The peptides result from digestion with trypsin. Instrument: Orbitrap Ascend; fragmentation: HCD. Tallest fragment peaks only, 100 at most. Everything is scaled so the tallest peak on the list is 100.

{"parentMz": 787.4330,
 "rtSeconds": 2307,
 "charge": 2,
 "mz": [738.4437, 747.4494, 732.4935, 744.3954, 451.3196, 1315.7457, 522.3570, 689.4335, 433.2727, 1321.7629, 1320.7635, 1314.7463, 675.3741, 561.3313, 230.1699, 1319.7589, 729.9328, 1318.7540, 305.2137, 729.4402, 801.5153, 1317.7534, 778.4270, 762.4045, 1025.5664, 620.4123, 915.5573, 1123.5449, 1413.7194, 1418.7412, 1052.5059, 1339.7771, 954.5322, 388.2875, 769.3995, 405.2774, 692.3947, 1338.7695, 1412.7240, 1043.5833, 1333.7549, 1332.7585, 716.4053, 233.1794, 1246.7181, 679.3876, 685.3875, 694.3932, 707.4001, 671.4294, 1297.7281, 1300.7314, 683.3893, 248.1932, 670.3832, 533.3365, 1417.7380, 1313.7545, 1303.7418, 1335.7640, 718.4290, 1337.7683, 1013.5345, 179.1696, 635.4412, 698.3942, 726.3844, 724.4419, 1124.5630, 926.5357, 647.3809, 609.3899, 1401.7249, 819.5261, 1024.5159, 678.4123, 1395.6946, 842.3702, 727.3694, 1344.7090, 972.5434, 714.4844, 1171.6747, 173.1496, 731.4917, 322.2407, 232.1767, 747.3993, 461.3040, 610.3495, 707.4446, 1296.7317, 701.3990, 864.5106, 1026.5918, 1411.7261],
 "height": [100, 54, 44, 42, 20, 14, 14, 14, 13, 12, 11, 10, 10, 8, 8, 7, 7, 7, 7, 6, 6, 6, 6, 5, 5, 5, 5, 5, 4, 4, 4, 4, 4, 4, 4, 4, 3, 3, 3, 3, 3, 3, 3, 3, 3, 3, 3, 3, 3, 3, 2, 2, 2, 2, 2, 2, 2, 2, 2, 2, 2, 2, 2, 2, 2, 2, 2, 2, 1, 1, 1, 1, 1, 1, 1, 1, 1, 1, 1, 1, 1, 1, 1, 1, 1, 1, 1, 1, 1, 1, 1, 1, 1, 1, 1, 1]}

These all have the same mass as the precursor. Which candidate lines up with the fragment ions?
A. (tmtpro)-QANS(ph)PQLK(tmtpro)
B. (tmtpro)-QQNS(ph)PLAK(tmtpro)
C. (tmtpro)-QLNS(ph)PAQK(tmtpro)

Option B.

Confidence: confident
Assignments: {"305.2137": "intact tag", "405.2774": "a1", "433.2727": "b1", "451.3196": "y1", "522.3570": "y2", "533.3365": "a2", "561.3313": "b2", "635.4412": "y3", "647.3809": "a3", "675.3741": "b3", "714.4844": "y4-H2O", "732.4935": "y4", "738.4437": "parent-H3PO4^2", "744.3954": "b4-H3PO4", "778.4270": "parent-H2O^2", "801.5153": "y5-H3PO4", "842.3702": "b4", "915.5573": "y6-H3PO4", "954.5322": "b6-H3PO4", "1013.5345": "y6", "1024.5159": "a6", "1025.5664": "b7-H3PO4", "1052.5059": "b6", "1123.5449": "b7", "1124.5630": "y7-NH3"}